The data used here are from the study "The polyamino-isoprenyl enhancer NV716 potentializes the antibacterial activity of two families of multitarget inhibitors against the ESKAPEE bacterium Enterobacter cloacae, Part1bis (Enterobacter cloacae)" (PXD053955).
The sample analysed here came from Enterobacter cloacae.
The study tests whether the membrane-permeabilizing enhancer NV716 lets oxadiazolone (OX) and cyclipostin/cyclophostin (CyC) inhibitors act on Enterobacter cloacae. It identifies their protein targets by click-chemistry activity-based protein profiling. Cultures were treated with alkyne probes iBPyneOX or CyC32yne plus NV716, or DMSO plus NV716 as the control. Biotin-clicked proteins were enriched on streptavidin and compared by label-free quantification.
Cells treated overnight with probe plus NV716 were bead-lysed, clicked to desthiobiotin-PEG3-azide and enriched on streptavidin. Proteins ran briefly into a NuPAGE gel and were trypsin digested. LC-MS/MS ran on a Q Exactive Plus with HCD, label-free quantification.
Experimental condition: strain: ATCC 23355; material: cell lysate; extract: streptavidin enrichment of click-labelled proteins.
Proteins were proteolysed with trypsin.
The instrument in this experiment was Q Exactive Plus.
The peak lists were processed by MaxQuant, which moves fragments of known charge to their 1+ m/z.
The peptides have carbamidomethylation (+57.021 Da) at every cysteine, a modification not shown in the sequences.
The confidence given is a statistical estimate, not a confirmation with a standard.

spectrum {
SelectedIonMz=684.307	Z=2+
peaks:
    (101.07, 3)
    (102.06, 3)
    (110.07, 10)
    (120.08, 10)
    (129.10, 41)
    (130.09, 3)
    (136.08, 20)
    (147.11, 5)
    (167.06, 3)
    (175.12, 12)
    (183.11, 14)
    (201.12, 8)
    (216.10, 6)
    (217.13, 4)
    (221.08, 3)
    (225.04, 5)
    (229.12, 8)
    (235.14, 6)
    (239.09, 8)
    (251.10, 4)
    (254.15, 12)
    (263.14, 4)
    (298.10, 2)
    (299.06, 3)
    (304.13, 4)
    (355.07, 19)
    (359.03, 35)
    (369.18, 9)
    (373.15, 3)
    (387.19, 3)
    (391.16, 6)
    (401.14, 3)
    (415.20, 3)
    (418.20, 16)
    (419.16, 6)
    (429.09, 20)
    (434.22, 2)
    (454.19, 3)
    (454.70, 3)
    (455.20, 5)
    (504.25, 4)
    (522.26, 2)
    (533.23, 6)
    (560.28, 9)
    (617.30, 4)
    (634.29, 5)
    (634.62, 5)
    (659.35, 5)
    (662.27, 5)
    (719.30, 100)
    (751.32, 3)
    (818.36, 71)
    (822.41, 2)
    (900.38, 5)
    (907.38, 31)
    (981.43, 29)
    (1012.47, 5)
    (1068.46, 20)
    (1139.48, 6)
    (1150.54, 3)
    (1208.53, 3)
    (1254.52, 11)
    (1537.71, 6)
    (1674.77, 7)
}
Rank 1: LS[Formyl]ASYVGEDNER
ID confidence: 60%
Alternatives: LSAS[Formyl]YVGEDNER [15%]; [Formyl]-LSASYVGEDNER [10%]
Peak annotations, assuming the first: 102.06 E immonium | 136.08 Y immonium | 175.12 y1 | 201.12 a2 | 229.12 b2 | 235.14 int. YV-CO | 251.10 int. SY | 263.14 int. YV | 369.18 b4-H2O | 387.19 b4 | 418.20 y3 | 533.23 y4 | 662.27 y5 | 719.30 y6 | 818.36 y7 | 981.43 y8 | 1068.46 y9 | 1254.52 y11